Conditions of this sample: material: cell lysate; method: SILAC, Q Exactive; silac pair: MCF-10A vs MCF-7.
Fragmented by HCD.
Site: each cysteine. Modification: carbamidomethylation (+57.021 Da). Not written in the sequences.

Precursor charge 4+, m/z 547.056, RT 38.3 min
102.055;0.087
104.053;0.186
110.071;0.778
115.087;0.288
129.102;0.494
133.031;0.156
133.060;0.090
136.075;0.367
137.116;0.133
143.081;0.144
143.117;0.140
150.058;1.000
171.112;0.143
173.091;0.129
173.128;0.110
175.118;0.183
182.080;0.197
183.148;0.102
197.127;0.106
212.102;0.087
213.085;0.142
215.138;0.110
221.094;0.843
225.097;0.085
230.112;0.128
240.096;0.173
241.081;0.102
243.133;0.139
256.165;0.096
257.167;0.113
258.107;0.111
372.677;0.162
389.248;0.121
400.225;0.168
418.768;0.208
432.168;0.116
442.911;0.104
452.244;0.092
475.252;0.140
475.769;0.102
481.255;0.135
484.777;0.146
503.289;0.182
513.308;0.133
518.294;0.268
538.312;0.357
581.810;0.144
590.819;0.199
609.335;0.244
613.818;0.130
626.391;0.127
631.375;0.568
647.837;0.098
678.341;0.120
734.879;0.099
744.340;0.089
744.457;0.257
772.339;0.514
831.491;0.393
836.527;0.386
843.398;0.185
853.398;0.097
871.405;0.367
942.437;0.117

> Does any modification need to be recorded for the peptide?
No, nothing to report.

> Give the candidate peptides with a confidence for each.
#1 AAKKHLEINPDHSIIETLR 99%

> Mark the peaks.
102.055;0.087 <E immonium>
104.053;0.186 <unknown>
110.071;0.778 <H immonium>
115.087;0.288 <a2>
129.102;0.494 <unknown>
133.031;0.156 <unknown>
133.060;0.090 <unknown>
136.075;0.367 <unknown>
137.116;0.133 <unknown>
143.081;0.144 <b2>
143.117;0.140 <unknown>
150.058;1.000 <unknown>
171.112;0.143 <unknown>
173.091;0.129 <unknown>
173.128;0.110 <unknown>
175.118;0.183 <y1>
182.080;0.197 <unknown>
183.148;0.102 <unknown>
197.127;0.106 <unknown>
212.102;0.087 <unknown>
213.085;0.142 <unknown>
215.138;0.110 <unknown>
221.094;0.843 <unknown>
225.097;0.085 <unknown>
230.112;0.128 <unknown>
240.096;0.173 <unknown>
241.081;0.102 <unknown>
243.133;0.139 <unknown>
256.165;0.096 <unknown>
257.167;0.113 <unknown>
258.107;0.111 <unknown>
372.677;0.162 <unknown>
389.248;0.121 <y3>
400.225;0.168 <unknown>
418.768;0.208 <unknown>
432.168;0.116 <unknown>
442.911;0.104 <unknown>
452.244;0.092 <b12^3>
475.252;0.140 <unknown>
475.769;0.102 <y8-H2O^2>
481.255;0.135 <b13^3>
484.777;0.146 <y8^2>
503.289;0.182 <b9^2>
513.308;0.133 <unknown>
518.294;0.268 <y4>
538.312;0.357 <unknown>
581.810;0.144 <y10-H2O^2>
590.819;0.199 <y10^2>
609.335;0.244 <b11^2>
613.818;0.130 <unknown>
626.391;0.127 <unknown>
631.375;0.568 <y5>
647.837;0.098 <y11^2>
678.341;0.120 <unknown>
734.879;0.099 <unknown>
744.340;0.089 <unknown>
744.457;0.257 <y6>
772.339;0.514 <unknown>
831.491;0.393 <y7>
836.527;0.386 <unknown>
843.398;0.185 <unknown>
853.398;0.097 <unknown>
871.405;0.367 <unknown>
942.437;0.117 <unknown>

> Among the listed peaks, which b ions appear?
b2, b9, b11, b12 and b13.